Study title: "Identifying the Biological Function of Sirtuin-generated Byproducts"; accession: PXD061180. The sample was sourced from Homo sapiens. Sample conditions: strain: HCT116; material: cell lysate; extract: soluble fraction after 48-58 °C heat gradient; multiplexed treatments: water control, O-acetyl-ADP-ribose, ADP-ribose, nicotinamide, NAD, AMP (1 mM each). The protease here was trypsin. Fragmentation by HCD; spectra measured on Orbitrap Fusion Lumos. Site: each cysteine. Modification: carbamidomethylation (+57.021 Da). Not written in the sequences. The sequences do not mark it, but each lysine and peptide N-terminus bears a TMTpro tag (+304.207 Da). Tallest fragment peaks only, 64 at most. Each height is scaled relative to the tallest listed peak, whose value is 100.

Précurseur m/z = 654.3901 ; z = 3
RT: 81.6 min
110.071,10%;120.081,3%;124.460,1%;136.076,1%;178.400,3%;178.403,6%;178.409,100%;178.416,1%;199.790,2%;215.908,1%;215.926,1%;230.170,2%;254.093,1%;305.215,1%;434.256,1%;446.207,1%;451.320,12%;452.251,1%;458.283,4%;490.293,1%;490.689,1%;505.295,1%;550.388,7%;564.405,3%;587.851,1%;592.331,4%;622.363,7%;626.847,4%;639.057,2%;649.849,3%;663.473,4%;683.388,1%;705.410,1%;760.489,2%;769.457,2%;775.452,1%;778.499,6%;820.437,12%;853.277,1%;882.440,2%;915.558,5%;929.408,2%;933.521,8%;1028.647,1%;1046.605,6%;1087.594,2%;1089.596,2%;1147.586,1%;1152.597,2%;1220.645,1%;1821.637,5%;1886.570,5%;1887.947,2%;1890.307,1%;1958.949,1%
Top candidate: EASIDILHS(fo)IVK [0.90]
Modifications: formylation on S9; Molecular formula: C76[13C]14H151N17[15N]4O26; Theoretical neutral mass: 1960.1490 Da; Precursor mass error: -0.3 ppm; Protein match: 26S proteasome non-ATPase regulatory subunit 11 (PSMD11, O00231); Residues: 21-32; Protein's organism: Homo sapiens; Order not fixed by the main ion series: none
Peak identities:
451.32 → y1
550.39 → y2
663.47 → y3
778.50 → y4
915.56 → y5
458.28 → y5++
1028.65 → y6
434.26 → b1
505.30 → b2
592.33 → b3
705.41 → b4
820.44 → b5
933.52 → b6
1046.61 → b7
649.85 → b9++
760.49 → y4-H2O
110.07 → imm H
305.22 → whole tag